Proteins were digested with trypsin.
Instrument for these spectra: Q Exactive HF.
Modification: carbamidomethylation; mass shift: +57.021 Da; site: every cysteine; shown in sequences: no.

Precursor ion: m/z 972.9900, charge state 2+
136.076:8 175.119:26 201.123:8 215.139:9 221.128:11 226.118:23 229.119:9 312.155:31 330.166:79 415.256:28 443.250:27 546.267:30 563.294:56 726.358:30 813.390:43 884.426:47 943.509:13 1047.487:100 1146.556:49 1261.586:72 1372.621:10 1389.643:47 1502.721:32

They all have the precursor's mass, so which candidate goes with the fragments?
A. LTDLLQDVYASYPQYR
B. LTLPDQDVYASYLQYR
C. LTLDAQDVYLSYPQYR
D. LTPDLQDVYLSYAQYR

The peptide is LTDLLQDVYASYPQYR (A). Matched ions (b and y): 13 for A, 2 for B, 7 for C and 2 for D.

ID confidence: confident
Ions assigned: immonium Y 136.08, y1 175.12, int(DL-CO) 201.12, b2 215.14, int(PQ) 226.12, int(DL) 229.12, b3-H2O 312.16, b3 330.17, a4 415.26, b4 443.25, y4-NH3 546.27, y4 563.29, y5 726.36, y6 813.39, y7 884.43, y8 1047.49, y9 1146.56, y10 1261.59, y11-NH3 1372.62, y11 1389.64, y12 1502.72